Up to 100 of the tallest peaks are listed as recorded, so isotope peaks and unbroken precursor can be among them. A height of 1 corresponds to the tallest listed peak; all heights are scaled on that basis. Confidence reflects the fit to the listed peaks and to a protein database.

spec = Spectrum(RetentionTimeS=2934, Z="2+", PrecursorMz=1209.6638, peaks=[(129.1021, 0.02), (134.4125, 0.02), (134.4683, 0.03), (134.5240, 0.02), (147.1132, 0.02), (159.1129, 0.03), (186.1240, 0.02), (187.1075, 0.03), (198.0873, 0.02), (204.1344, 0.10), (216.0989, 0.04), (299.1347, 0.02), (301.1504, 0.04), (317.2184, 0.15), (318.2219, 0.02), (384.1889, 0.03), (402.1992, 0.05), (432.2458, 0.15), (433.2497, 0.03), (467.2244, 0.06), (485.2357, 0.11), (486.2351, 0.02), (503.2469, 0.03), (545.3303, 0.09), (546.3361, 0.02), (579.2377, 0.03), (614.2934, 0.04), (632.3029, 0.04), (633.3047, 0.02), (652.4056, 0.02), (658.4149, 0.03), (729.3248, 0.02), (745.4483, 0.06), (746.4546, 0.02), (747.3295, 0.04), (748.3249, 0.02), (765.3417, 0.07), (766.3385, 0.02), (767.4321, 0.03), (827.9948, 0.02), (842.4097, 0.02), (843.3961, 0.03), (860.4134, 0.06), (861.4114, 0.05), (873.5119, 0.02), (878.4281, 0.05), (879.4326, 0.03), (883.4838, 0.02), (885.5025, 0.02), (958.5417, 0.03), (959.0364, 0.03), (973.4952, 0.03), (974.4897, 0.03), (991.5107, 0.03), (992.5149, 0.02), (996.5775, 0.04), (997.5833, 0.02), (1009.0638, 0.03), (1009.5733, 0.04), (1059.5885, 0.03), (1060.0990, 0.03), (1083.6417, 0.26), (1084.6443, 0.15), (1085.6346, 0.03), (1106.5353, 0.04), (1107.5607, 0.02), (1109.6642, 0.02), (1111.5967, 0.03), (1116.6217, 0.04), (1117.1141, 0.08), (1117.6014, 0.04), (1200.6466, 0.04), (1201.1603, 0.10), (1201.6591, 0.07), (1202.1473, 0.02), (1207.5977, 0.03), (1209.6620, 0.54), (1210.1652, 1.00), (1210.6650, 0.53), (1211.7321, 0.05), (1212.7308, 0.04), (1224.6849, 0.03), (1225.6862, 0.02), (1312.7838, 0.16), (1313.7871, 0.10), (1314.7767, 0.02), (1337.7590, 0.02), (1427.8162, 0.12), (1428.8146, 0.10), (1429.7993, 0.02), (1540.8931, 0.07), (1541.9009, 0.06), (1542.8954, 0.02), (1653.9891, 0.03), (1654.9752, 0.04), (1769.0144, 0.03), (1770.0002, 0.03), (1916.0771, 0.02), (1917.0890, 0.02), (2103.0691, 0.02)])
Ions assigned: 129.1021 = y1-H2O | 147.1132 = y1 | 159.1129 = a2 | 186.1240 = y2-H2O | 187.1075 = b2 | 198.0873 = int. NT-H2O | 204.1344 = y2 | 216.0989 = int. NT | 301.1504 = b3 | 317.2184 = y3 | 318.2219 = y3 13C | 384.1889 = b4-H2O | 402.1992 = b4 | 432.2458 = y4 | 433.2497 = y4 13C | 485.2357 = b5-H2O | 486.2351 = b5-H2O 13C | 503.2469 = b5 | 545.3303 = y5 | 546.3361 = y5 13C | 632.3029 = b6-H2O | 633.3047 = b6-H2O 13C | 652.4056 = int. PLQSII | 658.4149 = y6 | 745.4483 = y7 | 746.4546 = y7 13C | 747.3295 = b7-H2O | 765.3417 = b7 | 766.3385 = b7 13C | 860.4134 = b8-H2O | 861.4114 = b8-H2O 13C | 873.5119 = y8 | 878.4281 = b8 | 879.4326 = b8 13C | 958.5417 = y17^2 | 959.0364 = y17^2 13C | 973.4952 = b9-H2O | 974.4897 = b9-NH3 | 991.5107 = b9 | 992.5149 = b9 13C | 1009.0638 = y18^2 | 1009.5733 = y18^2 13C | 1059.5885 = y19^2 | 1060.0990 = y19^2 13C | 1083.6417 = y10 | 1084.6443 = y10 13C | 1106.5353 = b10 | 1116.6217 = y20^2 | 1117.1141 = y20^2 13C | 1200.6466 = parent-H2O^2 | 1201.1603 = parent-NH3^2 | 1201.6591 = parent-NH3^2 13C | 1207.5977 = b11 | 1209.6620 = parent^2 | 1210.1652 = parent^2 13C | 1210.6650 = parent^2 13C2 | 1211.7321 = y11 | 1212.7308 = y11 13C | 1312.7838 = y12 | 1313.7871 = y12 13C | 1427.8162 = y13 | 1428.8146 = y13 13C | 1540.8931 = y14 | 1541.9009 = y14 13C | 1542.8954 = y14 13C2 | 1653.9891 = y15 | 1769.0144 = y16 | 1916.0771 = y17 | 1917.0890 = y17 13C
Possible identities:
  SVNTTFDLLDTKPLQSIIDLGK, probability 99%
Chemical formula: C108H180N26O36
Share of listed intensity explained: 87%
Backbone bonds with an ion: 19 of 21
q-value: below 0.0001
Species: Cellulophaga lytica
Precursor neutral mass: 2417.313 Da

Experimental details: Species in the dataset: Cellulophaga lytica and Pseudosulfitobacter pseudonitzschiae. Conditions of this sample: material: cells from agar colonies; medium: RMAR agar (1.2% agar). Digested with trypsin. Mass spectrometer: Orbitrap Exploris 480. Fragmentation method: HCD.